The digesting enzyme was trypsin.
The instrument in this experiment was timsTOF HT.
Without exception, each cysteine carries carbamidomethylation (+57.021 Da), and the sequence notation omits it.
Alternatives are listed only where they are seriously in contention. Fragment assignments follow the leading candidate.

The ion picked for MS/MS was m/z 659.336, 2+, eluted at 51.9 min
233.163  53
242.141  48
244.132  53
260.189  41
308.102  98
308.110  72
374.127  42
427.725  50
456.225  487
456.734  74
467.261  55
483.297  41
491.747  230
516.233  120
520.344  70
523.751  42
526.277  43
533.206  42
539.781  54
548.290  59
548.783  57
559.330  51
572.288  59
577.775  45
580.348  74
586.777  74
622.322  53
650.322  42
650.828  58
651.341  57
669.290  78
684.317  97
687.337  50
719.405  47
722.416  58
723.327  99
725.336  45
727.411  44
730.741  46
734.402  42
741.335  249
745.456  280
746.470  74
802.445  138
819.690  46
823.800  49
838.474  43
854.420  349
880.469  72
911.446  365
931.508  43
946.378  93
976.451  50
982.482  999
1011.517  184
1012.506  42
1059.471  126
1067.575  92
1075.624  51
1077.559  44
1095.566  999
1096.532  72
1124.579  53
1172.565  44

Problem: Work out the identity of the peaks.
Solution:
- 802.445: y9
- 516.233: b4
- 684.317: b6
- 741.335: b7
- 854.420: b8
- 911.446: b9
- 456.225: b9 2+
- 982.482: b10
- 491.747: b10 2+
- 1095.566: b11
- 548.290: b11 2+
- 723.327: b7-H2O
- 1077.559: b11-H2O
- 539.781: b11-NH3 2+
- 1067.575: a11
- 650.322: p-H2O 2+
- 650.828: p-NH3 2+
- 467.261: int. PAGLGA

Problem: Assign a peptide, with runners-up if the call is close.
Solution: KEEEPAGLGALFG
Probability: 99%

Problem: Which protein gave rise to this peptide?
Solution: Large ribosomal subunit protein P1 (rpl12, A0ABY6HWP2), residues 86 to 98.

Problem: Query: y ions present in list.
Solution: y9.

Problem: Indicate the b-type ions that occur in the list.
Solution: b4, b6, b7, b8, b9, b10 and b11.

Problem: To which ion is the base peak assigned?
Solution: mz=1095.566; ion=b11; description=the first 11 residues (KEEEPAGLGAL), charge 1+